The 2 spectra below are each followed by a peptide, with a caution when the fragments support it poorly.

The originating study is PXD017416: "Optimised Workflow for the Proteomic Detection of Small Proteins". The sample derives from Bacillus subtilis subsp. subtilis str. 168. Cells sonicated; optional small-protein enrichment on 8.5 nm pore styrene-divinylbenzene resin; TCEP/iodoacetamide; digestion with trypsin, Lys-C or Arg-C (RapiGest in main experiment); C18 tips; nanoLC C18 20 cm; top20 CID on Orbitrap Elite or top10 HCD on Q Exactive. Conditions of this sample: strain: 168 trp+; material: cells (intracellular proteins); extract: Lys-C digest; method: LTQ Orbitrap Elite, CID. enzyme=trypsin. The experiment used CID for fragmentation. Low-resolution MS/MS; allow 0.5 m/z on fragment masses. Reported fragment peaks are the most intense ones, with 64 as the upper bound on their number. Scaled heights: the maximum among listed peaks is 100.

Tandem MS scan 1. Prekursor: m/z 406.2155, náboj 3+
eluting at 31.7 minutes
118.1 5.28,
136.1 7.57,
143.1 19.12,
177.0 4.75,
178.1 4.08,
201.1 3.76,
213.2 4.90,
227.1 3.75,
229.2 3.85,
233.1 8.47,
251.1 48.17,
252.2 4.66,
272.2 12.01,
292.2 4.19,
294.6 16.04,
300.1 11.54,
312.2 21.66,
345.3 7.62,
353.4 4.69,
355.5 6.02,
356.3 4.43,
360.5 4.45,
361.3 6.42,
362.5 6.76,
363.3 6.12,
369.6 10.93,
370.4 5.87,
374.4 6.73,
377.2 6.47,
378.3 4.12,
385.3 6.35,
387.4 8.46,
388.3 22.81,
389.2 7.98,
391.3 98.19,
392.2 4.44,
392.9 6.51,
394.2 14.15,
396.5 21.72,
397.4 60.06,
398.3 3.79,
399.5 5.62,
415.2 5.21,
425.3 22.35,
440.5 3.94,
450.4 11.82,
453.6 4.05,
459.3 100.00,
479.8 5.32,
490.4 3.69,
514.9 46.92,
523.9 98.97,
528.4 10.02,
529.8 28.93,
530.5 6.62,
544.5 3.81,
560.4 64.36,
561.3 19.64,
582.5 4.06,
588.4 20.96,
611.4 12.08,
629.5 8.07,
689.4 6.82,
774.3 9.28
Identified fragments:
136.1,immonium Y
143.1,a1
213.2,y3^2
272.2,a2
294.6,y4^2
300.1,b2
312.2,y2
345.3,y5^2
415.2,b3
425.3,y3
450.4,y7-18^2
459.3,y7^2
514.9,y8-18^2
523.9,y8^2
528.4,b4
588.4,y4
629.5,b5
689.4,y5
Candidate: [Carbamidomethyl]-IEDLTYLHR (80%)
Measured neutral mass: 1215.625 Da

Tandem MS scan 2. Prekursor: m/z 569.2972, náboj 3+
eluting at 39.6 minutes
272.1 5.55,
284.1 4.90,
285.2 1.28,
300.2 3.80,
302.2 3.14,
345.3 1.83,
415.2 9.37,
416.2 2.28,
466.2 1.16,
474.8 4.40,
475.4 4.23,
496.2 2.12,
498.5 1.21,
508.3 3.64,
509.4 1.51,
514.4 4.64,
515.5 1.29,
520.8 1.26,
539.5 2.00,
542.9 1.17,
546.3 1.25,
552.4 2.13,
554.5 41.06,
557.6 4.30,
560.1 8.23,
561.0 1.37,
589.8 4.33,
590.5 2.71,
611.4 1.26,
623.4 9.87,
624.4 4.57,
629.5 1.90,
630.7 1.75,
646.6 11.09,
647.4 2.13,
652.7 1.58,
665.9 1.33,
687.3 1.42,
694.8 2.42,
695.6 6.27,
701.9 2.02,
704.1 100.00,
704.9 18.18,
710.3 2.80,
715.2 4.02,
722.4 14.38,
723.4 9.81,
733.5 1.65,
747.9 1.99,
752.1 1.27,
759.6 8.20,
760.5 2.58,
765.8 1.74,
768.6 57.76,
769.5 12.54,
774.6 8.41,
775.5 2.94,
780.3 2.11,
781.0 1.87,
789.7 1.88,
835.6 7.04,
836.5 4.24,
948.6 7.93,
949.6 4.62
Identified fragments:
272.1,a2
300.2,b2
415.2,b3
416.2,b3 M+1
508.3,y4
509.4,y4 M+1
539.5,y8^2
589.8,y9^2
646.6,y10^2
704.1,y11^2
759.6,y12-18^2
768.6,y12^2
780.3,b12^2
Candidate: [Carbamidomethyl]-IEDLTYLHRMVMK (80%)
Measured neutral mass: 1704.870 Da